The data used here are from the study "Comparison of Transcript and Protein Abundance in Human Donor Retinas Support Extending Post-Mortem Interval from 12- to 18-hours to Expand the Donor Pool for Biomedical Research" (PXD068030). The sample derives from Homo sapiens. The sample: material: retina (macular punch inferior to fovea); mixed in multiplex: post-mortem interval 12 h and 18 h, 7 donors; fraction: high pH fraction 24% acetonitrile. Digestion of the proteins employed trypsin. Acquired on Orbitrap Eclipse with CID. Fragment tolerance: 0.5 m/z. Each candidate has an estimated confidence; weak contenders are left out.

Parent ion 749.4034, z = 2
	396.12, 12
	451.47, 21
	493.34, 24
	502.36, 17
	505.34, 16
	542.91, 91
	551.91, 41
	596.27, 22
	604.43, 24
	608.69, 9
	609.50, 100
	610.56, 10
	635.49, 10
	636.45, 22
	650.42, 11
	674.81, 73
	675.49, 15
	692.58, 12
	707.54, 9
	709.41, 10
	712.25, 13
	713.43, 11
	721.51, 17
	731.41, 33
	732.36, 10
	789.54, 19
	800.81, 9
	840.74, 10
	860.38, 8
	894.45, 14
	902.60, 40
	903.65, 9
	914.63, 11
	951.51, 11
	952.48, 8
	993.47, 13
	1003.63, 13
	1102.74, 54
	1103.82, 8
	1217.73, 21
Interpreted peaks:
396.12 y3 +DMM
596.27 y5 +TV
709.41 y6 +I
894.45 y8 +GQ
993.47 y9 +V
505.34 b2 +(+304.21)-TV
604.43 b3 +V
789.54 b5 +GQ
902.60 b6 +I
1003.63 b7 +T
1102.74 b8 +V
1217.73 b9 +D
903.65 b6 iso1
1103.82 b8 iso1
Peptide: (+304.21)-TVVGQITVDMM
Confidence: almost certain, 99%
Alternative assignments: -
Modified residues: a TMTpro tag on the N-terminus
Chemical formula: C58[13C]7H113N13[15N]2O20S2
Precursor mass error: +1.3 ppm
Peptide ends: one end was not made by the enzyme
Residues the ladder does not order: T1-V2, G4-Q5